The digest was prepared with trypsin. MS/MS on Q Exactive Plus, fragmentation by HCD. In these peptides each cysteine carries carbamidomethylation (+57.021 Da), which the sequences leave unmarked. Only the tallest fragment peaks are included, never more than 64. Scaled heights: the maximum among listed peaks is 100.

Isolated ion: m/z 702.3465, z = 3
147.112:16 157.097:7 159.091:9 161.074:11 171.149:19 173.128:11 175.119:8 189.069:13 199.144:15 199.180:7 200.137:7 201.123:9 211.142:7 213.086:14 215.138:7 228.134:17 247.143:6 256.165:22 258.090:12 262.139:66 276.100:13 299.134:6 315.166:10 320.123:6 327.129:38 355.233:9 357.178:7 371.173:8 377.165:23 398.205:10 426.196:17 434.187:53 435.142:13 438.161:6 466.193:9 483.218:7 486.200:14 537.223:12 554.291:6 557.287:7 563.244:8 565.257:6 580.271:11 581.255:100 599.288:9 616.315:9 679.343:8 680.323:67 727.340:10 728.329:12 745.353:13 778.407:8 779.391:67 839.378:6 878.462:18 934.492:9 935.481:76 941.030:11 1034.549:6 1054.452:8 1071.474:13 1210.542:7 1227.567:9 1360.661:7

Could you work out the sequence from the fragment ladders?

Converting the precursor at m/z 702.3465 (3+) to neutral mass gives 2104.018 Da.

y ions: C-terminus first, starting mass water plus a proton (19.018):
y1 147.112: +128.094 = K
y2 262.139: +115.027 = D
y3 377.165: +115.026 = tentatively D
y4 434.187: +57.022 = G
y5 581.255: +147.068 = F
y6 680.323: +99.068 = V
y7 779.391: +99.068 = V
y8 878.462: +99.071 = V
y9 935.481: +57.019 = G
y10 1034.549: +99.068 = V
y? 1360.661: +326.112 = tentatively Y + Y
From: last y ion; to: whole peptide (MH+); difference: 744.36 = a gap, left open

b ions read from the N-terminal end; the starting point is a proton (1.007):
b2 189.069: +188.062 = a gap consistent with G + M, or S + T
b3 276.100: +87.031 = S
b? 616.315: +340.215 = a gap, left open
b? 745.353: +129.038 = E
b? 1071.474: +326.121 = tentatively Y + Y
b? 1227.567: +156.093 = a gap consistent with R, or G + V

Sequence with mass gaps: [188.062]S[340.215]E[326.121]VGVVVFG[115.026]DK.

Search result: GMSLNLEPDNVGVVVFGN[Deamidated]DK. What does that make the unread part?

188.062 = GM (calculated 188.062)
340.215 = LNL (calculated 340.211)
326.121 = PDN (calculated 326.123)
115.026 = N[Deamidated] (calculated 115.027)
Whole peptide: calculated 2104.015 Da, measured 2104.018.

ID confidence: secure, 99%
Peak assignments:
  147.112 y(1)
  262.139 y(2)
  377.165 y(3)
  434.187 y(4)
  581.255 y(5)
  680.323 y(6)
  779.391 y(7)
  878.462 y(8)
  935.481 y(9)
  1034.549 y(10)
  1360.661 y(13)
  189.069 b(2)
  276.100 b(3)
  616.315 b(6)
  745.353 b(7)
  1071.474 b(10)
  1227.567 b(12)
  563.244 y(5)-18
  258.090 b(3)-18
  371.173 b(4)-18
  486.200 b(5)-17
  599.288 b(6)-17
  727.340 b(7)-18
  728.329 b(7)-17
  1054.452 b(10)-17
  1210.542 b(12)-17
  161.074 a(2)
  157.097 int VG
  171.149 int VV-28
  173.128 int SL-28
  199.144 int VV
  200.137 int LN-28
  201.123 int SL
  213.086 int PD
  228.134 int LN
  247.143 int VF
  256.165 int VGV
  315.166 int SLN
  320.123 int FGN[Deamidated]
  327.129 int PDN
  355.233 int VGVV
  357.178 int NLE
  426.196 int PDNV
  483.218 int PDNVG